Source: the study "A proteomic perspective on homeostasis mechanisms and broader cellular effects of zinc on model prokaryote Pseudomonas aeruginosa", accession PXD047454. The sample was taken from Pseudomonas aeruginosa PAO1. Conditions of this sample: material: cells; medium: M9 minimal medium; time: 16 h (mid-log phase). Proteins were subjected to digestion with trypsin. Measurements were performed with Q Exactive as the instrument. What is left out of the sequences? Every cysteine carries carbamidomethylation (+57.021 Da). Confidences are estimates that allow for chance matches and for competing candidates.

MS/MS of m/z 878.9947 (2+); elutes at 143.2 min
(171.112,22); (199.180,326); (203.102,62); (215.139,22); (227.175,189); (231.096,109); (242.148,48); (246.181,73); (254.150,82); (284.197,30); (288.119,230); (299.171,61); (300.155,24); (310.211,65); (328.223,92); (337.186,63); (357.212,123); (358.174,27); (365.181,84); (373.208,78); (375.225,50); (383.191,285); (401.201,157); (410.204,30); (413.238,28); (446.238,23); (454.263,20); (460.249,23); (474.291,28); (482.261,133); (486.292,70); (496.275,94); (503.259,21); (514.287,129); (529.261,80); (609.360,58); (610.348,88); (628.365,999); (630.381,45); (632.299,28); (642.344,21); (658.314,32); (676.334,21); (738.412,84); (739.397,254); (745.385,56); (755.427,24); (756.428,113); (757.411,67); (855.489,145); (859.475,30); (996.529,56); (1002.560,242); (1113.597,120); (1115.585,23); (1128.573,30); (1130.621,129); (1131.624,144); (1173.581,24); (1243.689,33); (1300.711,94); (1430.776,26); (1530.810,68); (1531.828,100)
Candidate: IITEGLQFVQPGVEVK
Certainty: high
Modifications: none
Formula: C81H133N19O24
Mass error: -1.3 ppm
Matched intensity: 81%
Bond coverage: 12 of 15
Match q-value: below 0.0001
What each peak is: int GL 171.112, a2 199.180, int TE-CO 203.102, int IT 215.139, b2 227.175, int TE 231.096, int LQ 242.148, y2 246.181, int PGV 254.150, int TEG 288.119, int GLQ 299.171, int EGL 300.155, b3-H2O 310.211, b3 328.223, y3-H2O 357.212, y3 375.225, int PGVE 383.191, int ITEG 401.201, int GLQF 446.238, y4 474.291, int PGVEV 482.261, a5 486.292, b5-H2O 496.275, int QFVQ 503.259, b5 514.287, b6-H2O 609.360, y6-H2O 610.348, y6 628.365, y7-NH3 739.397, b7 755.427, y7 756.428, y8 855.489, y9 1002.560, y10-NH3 1113.597, y10 1130.621, y10 isotope 1131.624, y12 1300.711, y14 1530.810